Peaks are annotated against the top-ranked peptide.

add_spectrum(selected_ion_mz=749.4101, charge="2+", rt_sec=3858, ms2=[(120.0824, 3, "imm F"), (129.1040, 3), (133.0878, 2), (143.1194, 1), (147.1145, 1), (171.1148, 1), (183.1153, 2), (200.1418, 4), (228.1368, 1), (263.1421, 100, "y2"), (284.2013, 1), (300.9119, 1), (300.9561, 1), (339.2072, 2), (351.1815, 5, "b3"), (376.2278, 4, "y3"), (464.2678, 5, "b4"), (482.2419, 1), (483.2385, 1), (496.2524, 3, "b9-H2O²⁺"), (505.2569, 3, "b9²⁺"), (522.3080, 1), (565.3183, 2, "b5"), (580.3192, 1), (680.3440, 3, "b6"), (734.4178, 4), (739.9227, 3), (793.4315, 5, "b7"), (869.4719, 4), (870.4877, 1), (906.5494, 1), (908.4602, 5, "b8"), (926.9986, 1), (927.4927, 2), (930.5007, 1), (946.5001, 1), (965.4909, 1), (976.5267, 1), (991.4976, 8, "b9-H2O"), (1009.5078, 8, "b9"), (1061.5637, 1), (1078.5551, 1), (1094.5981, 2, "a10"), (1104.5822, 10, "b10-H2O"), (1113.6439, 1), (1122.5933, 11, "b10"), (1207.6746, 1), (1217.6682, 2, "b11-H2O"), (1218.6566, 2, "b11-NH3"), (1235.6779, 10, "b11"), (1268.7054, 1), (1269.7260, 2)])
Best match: VNHITDLDTLLPF - 99%
Theoretical neutral mass: 1496.7875 Da
Precursor error: +12.1 ppm
Intensity explained: 78%
Cleavages seen: 9 of 12
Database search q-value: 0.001
Precursor neutral mass: 1496.806 Da
Termini: one end was not made by the enzyme
Order not shown by the fragments: V1-H3, P12-F13

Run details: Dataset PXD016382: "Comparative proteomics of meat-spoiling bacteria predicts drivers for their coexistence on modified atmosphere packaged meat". Sample details: material: bacterial cells; medium: meat simulation medium; time: exponential growth phase. The proteins had been digested by trypsin. Data were collected with HCD fragmentation on Q Exactive HF-X.